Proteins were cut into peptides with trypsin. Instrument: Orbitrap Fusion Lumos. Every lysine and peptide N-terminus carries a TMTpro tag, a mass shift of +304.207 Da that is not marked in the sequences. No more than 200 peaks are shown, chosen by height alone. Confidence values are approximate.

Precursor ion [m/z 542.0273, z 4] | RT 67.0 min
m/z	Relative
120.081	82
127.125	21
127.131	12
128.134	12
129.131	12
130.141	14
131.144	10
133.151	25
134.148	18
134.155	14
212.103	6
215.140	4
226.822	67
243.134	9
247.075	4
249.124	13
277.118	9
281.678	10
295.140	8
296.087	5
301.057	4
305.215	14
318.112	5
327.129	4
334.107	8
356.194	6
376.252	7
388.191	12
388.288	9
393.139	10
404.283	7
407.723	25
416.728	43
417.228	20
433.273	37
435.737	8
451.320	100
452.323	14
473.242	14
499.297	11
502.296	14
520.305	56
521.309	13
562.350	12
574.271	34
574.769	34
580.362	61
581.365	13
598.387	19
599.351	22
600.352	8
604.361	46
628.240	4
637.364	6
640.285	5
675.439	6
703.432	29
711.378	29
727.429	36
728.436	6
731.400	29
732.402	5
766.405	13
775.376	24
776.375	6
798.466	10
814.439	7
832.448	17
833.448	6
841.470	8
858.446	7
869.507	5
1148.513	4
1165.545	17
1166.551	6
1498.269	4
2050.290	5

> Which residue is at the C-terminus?
Lysine, i.e. K.

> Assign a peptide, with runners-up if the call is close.
QSPNTMSDMAAFEK
Reliability: 99%

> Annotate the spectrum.
451.320: y1 | 120.081: imm F | 580.362: y2 | 520.305: b2 | 433.273: b1 | 727.429: y3 | 731.400: b4 | 133.151: reporter | 599.351: b3-H2O | 127.125: reporter | 134.148: reporter | 832.448: b5 | 1165.545: b8 | 130.141: reporter | 134.155: reporter | 502.296: b2-H2O | 452.323: y1 isotope | 305.215: intact tag | 521.309: b2 isotope | 581.365: y2 isotope | 249.124: int(FE-CO) | 562.350: y2-H2O | 128.134: reporter | 127.131: reporter | 129.131: reporter | 798.466: y4 | 131.144: reporter | 281.678: y2-H2O++ | 277.118: int(FE) | 600.352: b3-H2O isotope | 334.107: int(MSD) | 814.439: b5-H2O | 212.103: int(PN) | 1166.551: b8 isotope | 728.436: y3 isotope | 833.448: b5 isotope | 732.402: b4 isotope | 318.112: int(DMA) | 869.507: y5 | 247.075: int(DM) | 1148.513: b8-NH3

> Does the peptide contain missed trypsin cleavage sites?
Zero missed sites.

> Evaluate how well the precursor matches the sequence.
The m/z should be 542.0270 in theory, so the error is +0.5 ppm.

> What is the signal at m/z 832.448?
m/z 832.448 is assigned as b5, that is, the first 5 residues (QSPNT), charge 1+.